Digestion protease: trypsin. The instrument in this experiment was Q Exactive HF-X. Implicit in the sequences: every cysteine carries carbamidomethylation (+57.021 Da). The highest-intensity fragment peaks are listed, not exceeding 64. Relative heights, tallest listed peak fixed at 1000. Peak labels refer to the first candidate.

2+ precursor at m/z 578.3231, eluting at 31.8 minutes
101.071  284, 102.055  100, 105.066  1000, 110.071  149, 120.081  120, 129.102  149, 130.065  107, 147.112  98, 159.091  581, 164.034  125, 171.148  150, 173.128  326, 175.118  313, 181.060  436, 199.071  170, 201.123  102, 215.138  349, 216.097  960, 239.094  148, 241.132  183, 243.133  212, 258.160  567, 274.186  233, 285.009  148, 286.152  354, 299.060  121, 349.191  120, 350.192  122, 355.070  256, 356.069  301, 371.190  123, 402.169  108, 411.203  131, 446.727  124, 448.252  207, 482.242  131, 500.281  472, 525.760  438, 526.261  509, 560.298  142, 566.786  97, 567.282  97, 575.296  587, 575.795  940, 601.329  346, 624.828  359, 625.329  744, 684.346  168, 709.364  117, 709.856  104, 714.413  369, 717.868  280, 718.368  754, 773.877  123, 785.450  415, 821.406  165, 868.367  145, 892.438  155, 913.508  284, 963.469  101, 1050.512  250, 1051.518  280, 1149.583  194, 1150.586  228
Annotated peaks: 175.118 (y1) | 274.186 (y2) | 500.281 (y4) | 601.329 (y5) | 714.413 (y6) | 785.450 (y7) | 913.508 (y8) | 243.133 (b2) | 371.190 (b3) | 448.252 (y8-H2O++) | 215.138 (a2) | 101.071 (imm. Q) | 102.055 (imm. E)
Matches:
  LEQALTPEVR - secure
Molecular formula: C50H86N14O17; Calculated monoisotopic mass: 1154.6295 Da; Intensity explained: 21%; Backbone bonds with an ion: 7 of 9; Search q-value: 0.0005; Neutral mass: 1154.632 Da